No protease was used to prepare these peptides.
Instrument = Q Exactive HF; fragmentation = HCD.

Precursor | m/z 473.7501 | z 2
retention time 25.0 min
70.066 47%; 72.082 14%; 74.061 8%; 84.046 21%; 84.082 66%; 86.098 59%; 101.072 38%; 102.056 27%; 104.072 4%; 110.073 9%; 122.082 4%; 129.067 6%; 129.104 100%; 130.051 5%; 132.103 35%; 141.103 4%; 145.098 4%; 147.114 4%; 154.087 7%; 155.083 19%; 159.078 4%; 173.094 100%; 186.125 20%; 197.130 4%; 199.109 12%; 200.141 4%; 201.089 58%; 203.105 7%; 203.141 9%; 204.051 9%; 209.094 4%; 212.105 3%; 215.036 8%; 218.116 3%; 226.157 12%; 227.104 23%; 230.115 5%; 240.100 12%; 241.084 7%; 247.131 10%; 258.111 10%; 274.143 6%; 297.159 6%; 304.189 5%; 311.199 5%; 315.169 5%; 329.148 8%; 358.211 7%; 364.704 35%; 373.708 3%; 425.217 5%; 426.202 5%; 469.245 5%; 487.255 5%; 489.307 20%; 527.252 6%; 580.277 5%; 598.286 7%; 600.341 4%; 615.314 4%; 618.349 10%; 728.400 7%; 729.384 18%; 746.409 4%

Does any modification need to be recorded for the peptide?
No reportable modification.

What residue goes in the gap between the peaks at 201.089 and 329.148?
That is a gap of 128.059, so it matches glutamine (Q) (residue mass 128.059).

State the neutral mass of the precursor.
Subtract 1.00728 from the m/z and multiply the result by 2: 945.486 Da.

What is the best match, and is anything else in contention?
AEQEGKTAL
Reliability: 0.99

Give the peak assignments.
132.103 [y1], 203.141 [y2], 304.189 [y3], 489.307 [y5], 618.349 [y6], 746.409 [y7], 373.708 [y7 2+], 201.089 [b2], 329.148 [b3], 600.341 [y6-H2O], 728.400 [y7-H2O], 729.384 [y7-NH3], 364.704 [y7-H2O 2+], 173.094 [a2], 297.159 [EGK-H2O internal], 315.169 [EGK internal], 358.211 [GKTA internal], 74.061 [imm(T)], 84.046 [imm(E-H2O)], 84.082 [imm(K-NH3)], 86.098 [imm(L/I)], 101.072 [imm(Q)], 102.056 [imm(E)]

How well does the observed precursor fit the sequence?
With a calculated m/z of 473.7456, the error comes to +9.4 ppm.